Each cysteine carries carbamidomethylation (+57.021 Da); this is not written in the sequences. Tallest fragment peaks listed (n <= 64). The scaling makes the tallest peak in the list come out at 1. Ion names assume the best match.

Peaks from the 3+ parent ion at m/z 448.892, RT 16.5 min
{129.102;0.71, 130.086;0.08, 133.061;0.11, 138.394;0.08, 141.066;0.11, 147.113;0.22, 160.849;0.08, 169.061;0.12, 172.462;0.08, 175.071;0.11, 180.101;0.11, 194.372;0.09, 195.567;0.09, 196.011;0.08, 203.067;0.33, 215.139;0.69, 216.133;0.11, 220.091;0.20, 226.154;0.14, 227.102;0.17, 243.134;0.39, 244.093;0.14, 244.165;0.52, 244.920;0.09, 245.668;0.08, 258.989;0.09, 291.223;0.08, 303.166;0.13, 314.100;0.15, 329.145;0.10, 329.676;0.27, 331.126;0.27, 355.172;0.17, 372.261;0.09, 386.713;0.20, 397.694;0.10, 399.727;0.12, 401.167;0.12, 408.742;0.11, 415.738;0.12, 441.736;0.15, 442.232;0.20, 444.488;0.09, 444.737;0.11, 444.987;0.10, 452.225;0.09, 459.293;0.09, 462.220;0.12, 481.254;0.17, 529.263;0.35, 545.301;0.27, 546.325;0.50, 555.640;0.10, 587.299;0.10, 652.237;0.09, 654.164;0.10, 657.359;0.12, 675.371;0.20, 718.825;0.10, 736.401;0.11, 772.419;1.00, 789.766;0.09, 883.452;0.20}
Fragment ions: y1-H2O = 129.102; y1-NH3 = 130.086; y1 = 147.113; internal SS = 175.071; internal SD = 203.067; a2 = 215.139; internal SK = 216.133; y2-H2O = 226.154; internal PE = 227.102; b2 = 243.134; internal DQ = 244.093; y2 = 244.165; internal SSK = 303.166; y6-NH3²⁺ = 329.676; internal SDQ = 331.126; y3 = 372.261; y7²⁺ = 386.713; internal PESS = 401.167; y8-H2O²⁺ = 441.736; y8-NH3²⁺ = 442.232; y4 = 459.293; internal PESSK = 529.263; y5 = 546.325; y6-H2O = 657.359; y6 = 675.371; y7 = 772.419; y8-NH3 = 883.452
Top candidate: LESDQPESSKPK, probability 99%
Formula: C56H93N15O23 | Theoretical neutral mass: 1343.6569 Da | Explained intensity: 65% | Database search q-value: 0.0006 | Stretches of unproven order: L1-E2, S3-Q5

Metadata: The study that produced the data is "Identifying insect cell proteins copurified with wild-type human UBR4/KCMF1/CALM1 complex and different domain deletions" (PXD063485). The sample was sourced from Trichoplusia ni. Sample conditions: strain: High Five cells; material: purified recombinant human UBR4/KCMF1/CALM1 complex with copurified insect proteins; extract: HisTrap affinity and size-exclusion purification. Protease: trypsin. MS/MS on Orbitrap Exploris 480, fragmentation by HCD.